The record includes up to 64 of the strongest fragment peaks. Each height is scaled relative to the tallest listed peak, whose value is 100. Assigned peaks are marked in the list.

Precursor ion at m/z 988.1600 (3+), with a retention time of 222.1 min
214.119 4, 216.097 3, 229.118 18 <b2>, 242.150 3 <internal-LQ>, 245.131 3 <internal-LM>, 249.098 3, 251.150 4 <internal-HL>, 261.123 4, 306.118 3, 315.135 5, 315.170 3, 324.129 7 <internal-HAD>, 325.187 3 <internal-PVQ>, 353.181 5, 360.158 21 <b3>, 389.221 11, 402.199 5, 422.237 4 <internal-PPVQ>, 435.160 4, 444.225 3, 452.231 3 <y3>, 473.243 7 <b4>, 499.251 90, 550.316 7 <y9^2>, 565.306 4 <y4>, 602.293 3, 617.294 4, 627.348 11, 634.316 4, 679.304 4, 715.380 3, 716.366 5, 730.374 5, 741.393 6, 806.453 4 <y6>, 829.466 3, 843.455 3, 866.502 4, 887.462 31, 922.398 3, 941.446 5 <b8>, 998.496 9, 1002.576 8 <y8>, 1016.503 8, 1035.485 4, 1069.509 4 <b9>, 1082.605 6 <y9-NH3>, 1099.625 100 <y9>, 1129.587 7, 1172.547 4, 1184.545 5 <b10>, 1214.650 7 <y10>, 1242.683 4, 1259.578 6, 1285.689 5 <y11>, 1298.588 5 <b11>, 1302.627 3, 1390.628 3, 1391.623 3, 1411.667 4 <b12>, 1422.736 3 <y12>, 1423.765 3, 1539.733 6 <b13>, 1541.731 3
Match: DLMLMSHLQDNIQHADPPVQILYNR isolated at M+1
How sure: 85%
Other possibilities: anything else, 15%
PTMs: none; Formula: C129H205N37O39S2; Monoisotopic mass: 2960.4637 Da; Share of listed intensity explained: 46%; Bond coverage: 16 of 24; Neutral mass: 2961.458 Da (M+1 peak)

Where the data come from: This sample is of Homo sapiens origin. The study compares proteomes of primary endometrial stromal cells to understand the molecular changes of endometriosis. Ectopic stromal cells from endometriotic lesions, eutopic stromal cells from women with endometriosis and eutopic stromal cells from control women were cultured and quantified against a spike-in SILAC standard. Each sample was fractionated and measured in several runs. Recorded for this sample: material: eutopic endometrial stromal cells; clinical group: control (no endometriosis); method: SILAC spike-in standard, Q Exactive LC-MS/MS. Digestion enzyme: trypsin. Spectra were acquired by HCD fragmentation.